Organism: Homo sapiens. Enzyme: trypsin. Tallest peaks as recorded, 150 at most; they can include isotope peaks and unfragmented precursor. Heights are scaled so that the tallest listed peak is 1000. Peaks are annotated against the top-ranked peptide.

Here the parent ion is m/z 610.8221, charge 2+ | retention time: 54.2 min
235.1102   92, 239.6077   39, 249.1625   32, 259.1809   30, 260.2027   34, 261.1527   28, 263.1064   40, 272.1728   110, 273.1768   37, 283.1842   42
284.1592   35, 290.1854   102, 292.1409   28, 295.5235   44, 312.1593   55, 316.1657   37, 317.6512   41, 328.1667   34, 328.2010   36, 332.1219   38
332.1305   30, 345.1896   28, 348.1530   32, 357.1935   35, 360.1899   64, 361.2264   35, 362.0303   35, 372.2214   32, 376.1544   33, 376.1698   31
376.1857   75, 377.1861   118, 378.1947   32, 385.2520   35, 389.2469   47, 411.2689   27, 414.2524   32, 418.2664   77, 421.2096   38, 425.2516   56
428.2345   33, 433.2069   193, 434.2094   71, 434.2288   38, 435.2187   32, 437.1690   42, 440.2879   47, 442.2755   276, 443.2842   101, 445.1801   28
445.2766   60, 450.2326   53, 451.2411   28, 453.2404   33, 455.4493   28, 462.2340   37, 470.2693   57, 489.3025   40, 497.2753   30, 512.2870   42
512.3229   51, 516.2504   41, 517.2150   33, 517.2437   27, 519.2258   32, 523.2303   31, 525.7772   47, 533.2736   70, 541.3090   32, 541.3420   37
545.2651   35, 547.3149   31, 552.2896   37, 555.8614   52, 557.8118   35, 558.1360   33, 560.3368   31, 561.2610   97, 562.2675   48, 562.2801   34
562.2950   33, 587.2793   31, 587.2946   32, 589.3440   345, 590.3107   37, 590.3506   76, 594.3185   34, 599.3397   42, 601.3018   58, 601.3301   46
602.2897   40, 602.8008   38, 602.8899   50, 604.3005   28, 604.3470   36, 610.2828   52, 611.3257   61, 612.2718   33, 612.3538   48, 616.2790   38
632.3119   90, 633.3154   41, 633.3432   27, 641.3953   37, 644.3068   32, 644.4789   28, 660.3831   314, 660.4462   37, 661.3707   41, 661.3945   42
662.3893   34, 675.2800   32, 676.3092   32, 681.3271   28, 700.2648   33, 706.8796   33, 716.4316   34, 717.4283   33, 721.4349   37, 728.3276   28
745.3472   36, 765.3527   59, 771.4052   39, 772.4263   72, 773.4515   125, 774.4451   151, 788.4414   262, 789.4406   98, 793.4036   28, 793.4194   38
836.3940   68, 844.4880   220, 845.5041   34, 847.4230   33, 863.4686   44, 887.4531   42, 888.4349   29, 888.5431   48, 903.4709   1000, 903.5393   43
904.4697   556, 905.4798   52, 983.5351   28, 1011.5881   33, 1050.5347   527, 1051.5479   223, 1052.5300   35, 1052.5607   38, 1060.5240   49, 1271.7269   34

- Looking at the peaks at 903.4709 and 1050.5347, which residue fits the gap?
  The gap amounts to 147.0638; the matching residue is phenylalanine (F) at residue mass 147.0684.

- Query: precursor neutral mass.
  1219.630 Da, where the mass equals 2 times (m/z − 1.00728).

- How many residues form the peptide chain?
  Residues: 10.

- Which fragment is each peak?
  y2 = 272.17, y2 M+1 = 273.18, a2 = 290.19, y3 = 385.25, y4-NH3 = 425.25, b3 = 433.21, b3 M+1 = 434.21, y4 = 442.28, y9(2+) = 525.78, a4 = 533.27, b4 = 561.26, b4 M+1 = 562.27, y5 = 589.34, y5 M+1 = 590.35, b5 = 632.31, b5 M+1 = 633.32, y6 = 660.38, y7-NH3 = 771.41, y7 = 788.44, y7 M+1 = 789.44, b7 = 836.39, y8 = 903.47, y8 M+1 = 904.47, y8 M+2 = 905.48, y9 = 1050.53

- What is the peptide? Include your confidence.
  [+57.0215]-LFDQAFGLPR
Match probability: 90%
Also possible: nothing close

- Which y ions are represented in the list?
  y2, y3, y4, y5, y6, y7, y8 and y9.

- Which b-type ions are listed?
  b3, b4, b5 and b7.

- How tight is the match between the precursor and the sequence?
  The mass error is -4.3 ppm, as the calculated m/z is 610.8248.

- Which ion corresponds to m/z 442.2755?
  At m/z 442.2755 the ion is y4, which denotes the last 4 residues (GLPR), charge 1+.